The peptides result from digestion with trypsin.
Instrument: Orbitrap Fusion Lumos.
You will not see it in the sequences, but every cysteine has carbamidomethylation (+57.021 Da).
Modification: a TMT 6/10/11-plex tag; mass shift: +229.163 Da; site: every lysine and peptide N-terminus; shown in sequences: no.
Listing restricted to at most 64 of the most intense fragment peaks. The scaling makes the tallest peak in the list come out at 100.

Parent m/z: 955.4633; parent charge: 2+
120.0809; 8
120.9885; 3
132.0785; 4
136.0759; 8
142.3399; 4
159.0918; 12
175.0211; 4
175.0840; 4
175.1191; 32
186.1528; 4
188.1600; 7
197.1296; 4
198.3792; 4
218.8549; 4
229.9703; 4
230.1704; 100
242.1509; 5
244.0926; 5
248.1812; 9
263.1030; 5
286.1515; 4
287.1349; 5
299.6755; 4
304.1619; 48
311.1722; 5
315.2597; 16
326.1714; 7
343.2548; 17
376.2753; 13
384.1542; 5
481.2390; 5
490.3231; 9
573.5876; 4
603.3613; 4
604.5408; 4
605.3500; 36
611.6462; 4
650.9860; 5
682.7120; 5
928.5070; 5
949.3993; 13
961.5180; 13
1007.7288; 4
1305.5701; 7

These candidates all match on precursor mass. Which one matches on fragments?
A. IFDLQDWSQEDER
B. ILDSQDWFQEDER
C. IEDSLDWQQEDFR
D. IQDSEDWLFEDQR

Which one? A, IFDLQDWSQEDER.

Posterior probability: 99%
Labelled peaks: immonium F 120.08; immonium W 159.09; y1 175.12; tag ion 230.17; LQ internal 242.15; QD internal 244.09; FD internal 263.10; y2-H2O 286.15; y2-NH3 287.13; y2 304.16; a1 315.26; b1 343.25; b2 490.32; b3 605.35; y7 949.40; b6 961.52; y10 1305.57